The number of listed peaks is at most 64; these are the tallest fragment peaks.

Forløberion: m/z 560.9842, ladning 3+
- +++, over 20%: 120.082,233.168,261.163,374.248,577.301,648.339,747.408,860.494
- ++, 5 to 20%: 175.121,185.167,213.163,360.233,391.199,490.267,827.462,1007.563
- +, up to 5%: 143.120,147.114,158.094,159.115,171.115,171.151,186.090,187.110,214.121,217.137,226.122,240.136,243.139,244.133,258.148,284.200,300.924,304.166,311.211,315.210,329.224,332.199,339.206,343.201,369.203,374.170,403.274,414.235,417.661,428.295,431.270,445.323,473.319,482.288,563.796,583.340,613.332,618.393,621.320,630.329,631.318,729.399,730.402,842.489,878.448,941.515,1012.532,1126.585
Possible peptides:
1. IGSVVVNANPFTIGHR	99%
Molecular formula: C75H121N23O21 | Calculated monoisotopic mass: 1679.9107 Da | Backbone bonds with an ion: 12 of 15 | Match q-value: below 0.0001 | Observed mass: 1679.931 Da
Fragment ions: 747.408 (y14-NH3^2), 120.082 (immonium F), 827.462 (y7), 175.121 (y1), 583.340 (y5), 171.115 (b2), 941.515 (y8), 240.136 (b3-H2O), 369.203 (y3), 730.402 (y6), 482.288 (y4), 343.201 (int(GSVV)), 226.122 (int(GSV-H2O)), 339.206 (b4-H2O), 1126.585 (y10), 258.148 (b3), 244.133 (int(GSV)), 414.235 (y7^2), 158.094 (y1-NH3), 563.796 (y10^2), 1012.532 (y9), 613.332 (y11^2), 143.120 (a2)
Probably mixed in: IFLVASVSER, charge 2, m/z 560.83; its peaks: 261.163 (b2), 304.166 (y2), 374.248 (b3), 391.199 (y3), 473.319 (b4), 490.267 (y4), 577.301 (y5), 648.339 (y6), 860.494 (y8), 1007.563 (y9)

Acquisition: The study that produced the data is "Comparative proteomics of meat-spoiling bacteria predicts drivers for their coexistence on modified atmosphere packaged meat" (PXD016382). For digestion, trypsin was used. Which instrument and fragmentation? Q Exactive HF-X and HCD.